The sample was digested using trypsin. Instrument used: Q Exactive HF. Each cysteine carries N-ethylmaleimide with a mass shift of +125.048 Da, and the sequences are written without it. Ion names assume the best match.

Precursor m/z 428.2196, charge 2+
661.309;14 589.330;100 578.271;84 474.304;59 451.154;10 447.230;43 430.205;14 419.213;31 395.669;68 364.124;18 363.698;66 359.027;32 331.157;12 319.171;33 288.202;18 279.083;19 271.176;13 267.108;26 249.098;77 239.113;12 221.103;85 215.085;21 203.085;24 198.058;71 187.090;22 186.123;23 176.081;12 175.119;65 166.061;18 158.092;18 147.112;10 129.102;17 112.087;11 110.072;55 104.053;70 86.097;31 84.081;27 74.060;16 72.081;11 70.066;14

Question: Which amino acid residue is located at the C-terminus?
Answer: Arginine (R).

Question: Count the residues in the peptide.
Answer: A total of 7 residues.

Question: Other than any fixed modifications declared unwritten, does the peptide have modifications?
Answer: No, none.

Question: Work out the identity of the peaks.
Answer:
  175.119 y1 +R
  288.202 y2 +L
  474.304 y4 +SV
  589.330 y5 +D
  363.698 y6^2+ +H
  267.108 b2 +EH
  158.092 y1-NH3
  271.176 y2-NH3
  249.098 b2-H2O
  364.124 b3-H2O
  451.154 b4-H2O
  239.113 a2
  419.213 p-H2O^2+
  72.081 imm. V
  86.097 imm. L/I
  110.072 imm. H
  112.087 imm. R-NH3

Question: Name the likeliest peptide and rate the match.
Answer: EHDSVLR (99%)

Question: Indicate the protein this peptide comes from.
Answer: Aspartate aminotransferase, cytoplasmic (Got1, P13221), residues 277 to 283.

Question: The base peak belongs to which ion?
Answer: The identity of the m/z 589.330 peak is y5: the last 5 residues (DSVLR), charge 1+.

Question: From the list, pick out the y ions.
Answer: y1, y2, y4, y5 and y6.